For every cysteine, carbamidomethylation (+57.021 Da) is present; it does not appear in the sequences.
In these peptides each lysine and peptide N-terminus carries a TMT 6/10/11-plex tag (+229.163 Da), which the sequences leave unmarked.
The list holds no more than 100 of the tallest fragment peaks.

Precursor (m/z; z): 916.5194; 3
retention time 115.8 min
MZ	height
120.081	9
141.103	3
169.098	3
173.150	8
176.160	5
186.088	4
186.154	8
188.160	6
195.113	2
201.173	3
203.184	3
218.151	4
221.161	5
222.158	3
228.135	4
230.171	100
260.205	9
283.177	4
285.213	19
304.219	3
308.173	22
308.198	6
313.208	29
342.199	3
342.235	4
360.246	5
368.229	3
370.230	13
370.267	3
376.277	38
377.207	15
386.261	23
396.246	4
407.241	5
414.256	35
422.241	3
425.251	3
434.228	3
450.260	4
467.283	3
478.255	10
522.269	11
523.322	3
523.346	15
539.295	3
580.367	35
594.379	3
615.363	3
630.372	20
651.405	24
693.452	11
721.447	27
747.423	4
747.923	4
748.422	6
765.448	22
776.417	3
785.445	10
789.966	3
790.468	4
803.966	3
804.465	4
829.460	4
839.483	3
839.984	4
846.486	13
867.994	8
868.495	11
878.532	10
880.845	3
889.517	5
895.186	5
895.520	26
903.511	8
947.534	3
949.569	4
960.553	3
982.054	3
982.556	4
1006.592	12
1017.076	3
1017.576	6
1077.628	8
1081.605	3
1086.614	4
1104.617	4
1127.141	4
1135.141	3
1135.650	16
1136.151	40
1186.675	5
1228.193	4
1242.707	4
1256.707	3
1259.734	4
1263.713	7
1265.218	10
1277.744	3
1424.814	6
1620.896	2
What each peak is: 376.28: y1; 523.35: y2; 580.37: y3; 651.41: y4; 765.45: y5; 878.53: y6; 949.57: y7; 1006.59: y8; 1077.63: y9; 1277.74: y11; 1424.81: y12; 982.05: y17++; 1135.65: y20++; 377.21: b1; 478.26: b2; 785.45: b5; 748.42: y5-NH3; 1259.73: y11-H2O; 630.37: y11-H2O++; 1620.90: y14-H2O; 1127.14: y20-NH3++; 414.26: b2-CH4SO; 721.45: b5-CH4SO; 450.26: a2; 895.19: precursor-CH4SO+++; 308.20: internal PPL; 539.30: internal PARVD; 120.08: immonium F; 230.17: intact tag; 982.56: y17++ M+1; 1136.15: y20++ M+1
Top hit: M(ox)TPPLPARVDFSLAGALNAGFK - 0.99
Modifications: oxidation on M1
Molecular formula: C120[13C]8H205N29[15N]2O33S
Calculated mass: 2746.5246 Da
Bonds covered: 14 of 21
Stretches of unproven order: P3-L5, P6-D10, S12-L13

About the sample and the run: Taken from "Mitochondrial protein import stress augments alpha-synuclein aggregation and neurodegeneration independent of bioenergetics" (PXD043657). Sample origin: Mus musculus. Conditions of this sample: material: spinal cord, Triton X-100 insoluble fraction; extract: 0.5% Triton X-100 insoluble fraction. Digestion enzyme: trypsin. What were the spectra measured on? Orbitrap Fusion Lumos.